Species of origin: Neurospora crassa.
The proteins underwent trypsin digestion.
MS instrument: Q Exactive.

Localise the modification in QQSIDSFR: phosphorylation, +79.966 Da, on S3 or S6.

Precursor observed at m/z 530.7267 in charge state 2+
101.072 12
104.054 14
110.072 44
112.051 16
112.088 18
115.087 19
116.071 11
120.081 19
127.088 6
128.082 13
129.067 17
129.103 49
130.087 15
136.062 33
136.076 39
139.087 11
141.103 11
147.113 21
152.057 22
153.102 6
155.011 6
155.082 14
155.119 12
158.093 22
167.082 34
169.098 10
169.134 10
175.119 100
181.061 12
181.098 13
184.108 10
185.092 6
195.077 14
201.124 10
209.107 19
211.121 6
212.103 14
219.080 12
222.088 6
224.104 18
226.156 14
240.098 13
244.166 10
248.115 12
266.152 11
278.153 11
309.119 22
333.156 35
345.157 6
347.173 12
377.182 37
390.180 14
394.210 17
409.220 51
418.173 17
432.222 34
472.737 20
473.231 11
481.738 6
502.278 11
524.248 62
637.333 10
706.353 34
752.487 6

The modification lies on S3, hence QQS[Phospho]IDSFR. What is seen for y3 at 409.220, y4 at 524.248 and y5 at 637.333 fits S3 and does not fit S6.

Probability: 0.99
Assignments:
101.072,a1
112.088,imm R-NH3
120.081,imm F
158.093,y1-NH3
175.119,y1
240.098,b2-NH3
409.220,y3
481.738,prec-H3PO4^2
524.248,y4
637.333,y5
706.353,y6-H3PO4